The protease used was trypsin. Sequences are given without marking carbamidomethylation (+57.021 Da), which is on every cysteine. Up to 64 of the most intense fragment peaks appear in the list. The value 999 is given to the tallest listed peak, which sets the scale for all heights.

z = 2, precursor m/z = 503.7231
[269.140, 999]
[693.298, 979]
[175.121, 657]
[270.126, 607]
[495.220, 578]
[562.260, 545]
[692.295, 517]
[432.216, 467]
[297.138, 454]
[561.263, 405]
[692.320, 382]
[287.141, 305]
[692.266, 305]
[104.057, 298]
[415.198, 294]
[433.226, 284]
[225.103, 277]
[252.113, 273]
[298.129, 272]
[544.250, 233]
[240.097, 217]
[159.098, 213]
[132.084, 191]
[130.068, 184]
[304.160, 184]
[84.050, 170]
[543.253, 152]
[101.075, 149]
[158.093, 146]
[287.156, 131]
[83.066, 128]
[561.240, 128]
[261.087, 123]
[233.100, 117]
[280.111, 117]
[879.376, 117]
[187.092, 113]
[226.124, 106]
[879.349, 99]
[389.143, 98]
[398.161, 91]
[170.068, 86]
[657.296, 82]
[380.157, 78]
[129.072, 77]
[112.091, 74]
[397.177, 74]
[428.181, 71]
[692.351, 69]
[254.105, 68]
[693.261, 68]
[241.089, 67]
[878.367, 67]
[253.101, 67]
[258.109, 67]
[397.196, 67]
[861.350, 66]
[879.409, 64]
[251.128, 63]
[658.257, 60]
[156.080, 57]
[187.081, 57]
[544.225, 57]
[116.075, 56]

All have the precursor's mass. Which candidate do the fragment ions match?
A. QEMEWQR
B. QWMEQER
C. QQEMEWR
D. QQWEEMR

Answer B: QWMEQER. b and y ion matches: 4 for A, 6 for B, 2 for C and 2 for D.

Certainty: firm, 99%
Annotation:
- 158.09: y1-NH3
- 175.12: y1
- 297.14: b2-H2O
- 304.16: y2
- 389.14: MEQ internal
- 415.20: y3-NH3
- 428.18: b3-H2O
- 432.22: y3
- 495.22: p-NH3++
- 543.25: y4-H2O
- 544.23: y4-NH3
- 561.26: y4
- 692.30: y5
- 861.35: y6-NH3
- 878.37: y6